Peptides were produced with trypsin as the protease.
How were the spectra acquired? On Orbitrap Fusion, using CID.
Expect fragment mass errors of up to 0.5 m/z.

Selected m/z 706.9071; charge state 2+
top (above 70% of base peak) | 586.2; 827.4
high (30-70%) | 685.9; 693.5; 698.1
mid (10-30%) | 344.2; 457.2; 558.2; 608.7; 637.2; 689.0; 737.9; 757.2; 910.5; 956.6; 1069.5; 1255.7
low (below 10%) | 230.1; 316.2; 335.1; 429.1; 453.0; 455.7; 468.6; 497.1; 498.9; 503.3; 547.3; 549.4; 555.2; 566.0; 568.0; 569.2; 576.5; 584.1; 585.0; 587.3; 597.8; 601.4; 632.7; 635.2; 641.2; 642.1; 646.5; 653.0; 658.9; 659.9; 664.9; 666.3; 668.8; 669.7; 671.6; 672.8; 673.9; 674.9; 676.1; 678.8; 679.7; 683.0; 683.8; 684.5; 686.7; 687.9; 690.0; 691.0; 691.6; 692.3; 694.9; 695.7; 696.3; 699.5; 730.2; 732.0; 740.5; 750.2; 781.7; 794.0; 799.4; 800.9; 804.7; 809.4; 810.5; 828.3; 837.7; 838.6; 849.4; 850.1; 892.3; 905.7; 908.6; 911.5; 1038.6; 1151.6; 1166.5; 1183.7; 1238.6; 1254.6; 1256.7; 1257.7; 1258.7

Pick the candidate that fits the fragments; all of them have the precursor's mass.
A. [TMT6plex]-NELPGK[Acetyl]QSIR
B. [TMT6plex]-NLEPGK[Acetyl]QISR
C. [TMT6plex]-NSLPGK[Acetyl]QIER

Selected: B, [TMT6plex]-NLEPGK[Acetyl]QISR. Matches (b and y ions) = 13 for A, 17 for B and 7 for C.

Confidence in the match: almost certain
Annotation: y7 = 827.4, b3 = 586.2, parent-H2O^2+ = 698.1, y9 = 1069.5, b1 = 344.2, y8 = 956.6, b2 = 457.2, a3 = 558.2, b6 = 910.5, y7 isotope = 828.3, b7 = 1038.6, a2 = 429.1, b4-NH3 = 666.3, b9 = 1238.6, b8 = 1151.6, b5 = 740.5, a1 = 316.2, y7-H2O = 809.4, b3 isotope = 587.3, y4 = 503.3, b6 isotope = 911.5